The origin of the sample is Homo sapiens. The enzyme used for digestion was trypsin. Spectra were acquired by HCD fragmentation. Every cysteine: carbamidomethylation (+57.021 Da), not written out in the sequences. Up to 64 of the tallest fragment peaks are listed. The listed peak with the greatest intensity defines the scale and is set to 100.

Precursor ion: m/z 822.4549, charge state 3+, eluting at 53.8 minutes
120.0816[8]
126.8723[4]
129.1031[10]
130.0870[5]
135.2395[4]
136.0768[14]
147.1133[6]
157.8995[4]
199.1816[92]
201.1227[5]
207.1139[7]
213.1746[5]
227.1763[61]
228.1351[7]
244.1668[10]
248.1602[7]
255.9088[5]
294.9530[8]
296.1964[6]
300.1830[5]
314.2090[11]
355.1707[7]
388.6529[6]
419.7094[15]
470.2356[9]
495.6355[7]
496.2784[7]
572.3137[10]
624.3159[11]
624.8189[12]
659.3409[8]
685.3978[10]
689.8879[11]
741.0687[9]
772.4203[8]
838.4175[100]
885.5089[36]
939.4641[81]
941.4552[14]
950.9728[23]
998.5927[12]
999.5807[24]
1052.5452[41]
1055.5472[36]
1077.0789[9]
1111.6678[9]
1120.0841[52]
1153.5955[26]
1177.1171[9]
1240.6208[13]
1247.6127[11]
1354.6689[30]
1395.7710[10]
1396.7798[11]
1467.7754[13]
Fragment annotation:
* 147.1133 = y1 +K
* 248.1602 = y2 +T
* 496.2784 = y4 +TF
* 838.4175 = y7 +PNM
* 419.7094 = y7^2+
* 939.4641 = y8 +T
* 470.2356 = y8^2+
* 1052.5452 = y9 +I
* 1153.5955 = y10 +T
* 1240.6208 = y11 +S
* 1354.6689 = y12 +N
* 1467.7754 = y13 +I
* 1120.0841 = y21^2+
* 227.1763 = b2 +II
* 314.2090 = b3 +S
* 885.5089 = b9
* 998.5927 = b10 +I
* 1111.6678 = b11 +I
* 129.1031 = y1-18
* 130.0870 = y1-17
* 296.1964 = b3-18
* 1395.7710 = b14-18
* 1396.7798 = b14-17
* 199.1816 = a2
* 201.1227 = internal IS
* 228.1351 = internal IN
* 120.0816 = Imm-F
First choice: IISLDGSKAIINSTITPNMTFTK
Est. probability: 0.99
Error: +7.4 ppm
Share of listed intensity explained: 70%
Source protein: Homer protein homolog 1 (HOMER1, Q86YM7)
Location: 47-69
Precursor neutral mass: 2464.343 Da
Residues the ladder does not order: L4-A9, P17-M19, T20-F21